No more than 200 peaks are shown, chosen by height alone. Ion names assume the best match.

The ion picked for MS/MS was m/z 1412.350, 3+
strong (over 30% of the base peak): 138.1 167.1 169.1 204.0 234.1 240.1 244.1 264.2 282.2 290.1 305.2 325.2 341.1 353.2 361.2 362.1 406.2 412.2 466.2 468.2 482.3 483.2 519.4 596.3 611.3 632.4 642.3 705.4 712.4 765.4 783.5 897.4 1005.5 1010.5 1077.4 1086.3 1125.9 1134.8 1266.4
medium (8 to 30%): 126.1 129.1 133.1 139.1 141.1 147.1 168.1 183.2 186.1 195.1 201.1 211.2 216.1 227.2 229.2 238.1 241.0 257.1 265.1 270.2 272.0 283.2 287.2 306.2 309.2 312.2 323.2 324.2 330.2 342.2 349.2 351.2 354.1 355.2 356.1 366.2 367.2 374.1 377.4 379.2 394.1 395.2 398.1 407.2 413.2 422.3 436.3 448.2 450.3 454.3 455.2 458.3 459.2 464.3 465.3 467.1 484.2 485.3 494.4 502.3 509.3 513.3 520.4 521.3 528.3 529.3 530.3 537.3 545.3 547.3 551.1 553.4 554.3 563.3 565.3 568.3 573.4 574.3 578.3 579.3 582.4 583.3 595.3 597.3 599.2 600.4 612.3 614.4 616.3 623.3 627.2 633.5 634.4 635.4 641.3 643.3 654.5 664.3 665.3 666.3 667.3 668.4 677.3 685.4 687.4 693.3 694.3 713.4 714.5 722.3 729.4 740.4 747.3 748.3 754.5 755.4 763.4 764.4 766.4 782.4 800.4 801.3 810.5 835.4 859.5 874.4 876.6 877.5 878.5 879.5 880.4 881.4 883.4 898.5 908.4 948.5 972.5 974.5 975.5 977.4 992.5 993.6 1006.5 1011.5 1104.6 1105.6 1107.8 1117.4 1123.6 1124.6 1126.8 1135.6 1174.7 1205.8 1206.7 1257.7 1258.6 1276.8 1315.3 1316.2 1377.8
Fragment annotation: no assignments
Best candidate: unidentified

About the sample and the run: organism=Mus musculus. What were the spectra measured on? Orbitrap Fusion Lumos. Fragments were measured at unit resolution, so match them within 0.5 m/z.